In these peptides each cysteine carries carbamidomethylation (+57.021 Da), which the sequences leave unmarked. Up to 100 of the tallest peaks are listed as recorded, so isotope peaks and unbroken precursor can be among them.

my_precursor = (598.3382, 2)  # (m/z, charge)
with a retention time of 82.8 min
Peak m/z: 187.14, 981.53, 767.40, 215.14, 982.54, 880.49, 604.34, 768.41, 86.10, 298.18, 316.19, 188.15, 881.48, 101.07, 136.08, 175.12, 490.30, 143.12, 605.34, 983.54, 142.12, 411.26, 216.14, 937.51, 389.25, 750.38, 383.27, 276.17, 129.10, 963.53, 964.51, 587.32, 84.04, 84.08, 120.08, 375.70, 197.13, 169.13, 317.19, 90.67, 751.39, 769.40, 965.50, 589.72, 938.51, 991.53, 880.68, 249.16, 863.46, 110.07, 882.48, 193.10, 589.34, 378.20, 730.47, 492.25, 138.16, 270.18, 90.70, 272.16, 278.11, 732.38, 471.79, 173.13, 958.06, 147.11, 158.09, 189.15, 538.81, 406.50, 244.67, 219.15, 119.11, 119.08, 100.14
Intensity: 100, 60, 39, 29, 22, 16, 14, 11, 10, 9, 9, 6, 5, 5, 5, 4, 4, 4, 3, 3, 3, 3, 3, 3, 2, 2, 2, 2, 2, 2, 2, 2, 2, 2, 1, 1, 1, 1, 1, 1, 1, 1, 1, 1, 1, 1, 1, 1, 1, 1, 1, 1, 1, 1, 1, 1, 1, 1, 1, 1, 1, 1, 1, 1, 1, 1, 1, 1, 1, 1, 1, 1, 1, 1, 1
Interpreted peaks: [(175.12, "y1"), (276.17, "y2"), (389.25, "y3"), (490.30, "y4"), (604.34, "y5"), (767.40, "y6"), (880.49, "y7"), (981.53, "y8"), (215.14, "b2"), (316.19, "b3"), (158.09, "y1-17"), (587.32, "y5-17"), (750.38, "y6-17"), (375.70, "y6-17^2"), (863.46, "y7-17"), (963.53, "y8-18"), (964.51, "y8-17"), (538.81, "y9-18^2"), (197.13, "b2-18"), (298.18, "b3-18"), (411.26, "b4-18"), (187.14, "a2"), (278.11, "YN internal"), (378.20, "TLY internal"), (492.25, "TLYN internal"), (86.10, "Imm-L/I"), (136.08, "Imm-Y"), (188.15, "a2 isotope"), (189.15, "a2 2nd isotope"), (216.14, "b2 isotope"), (317.19, "b3 isotope"), (605.34, "y5 isotope"), (751.39, "y6-17 isotope"), (768.41, "y6 isotope"), (881.48, "y7 isotope"), (982.54, "y8 isotope"), (983.54, "y8 2nd isotope")]
Best candidate: TITLYNTLTR
Certainty: 0.99
Close rivals: none
Formula: C53H90N14O17
Precursor error: +0.8 ppm
Backbone bonds with an ion: 8 of 9
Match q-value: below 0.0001
Protein match: Cysteine--tRNA ligase (cysS, A0ABM5M3E5)
Residues: 2-11
Precursor neutral mass: 1194.662 Da

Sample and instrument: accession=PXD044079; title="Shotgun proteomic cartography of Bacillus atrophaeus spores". Taxonomy: Bacillus atrophaeus ATCC 9372. Conditions of this sample: strain: ATCC 9372; material: spores; extract: SDS-PAGE single band, trypsin digest. Protease: trypsin. Analysis was carried out on Q Exactive HF.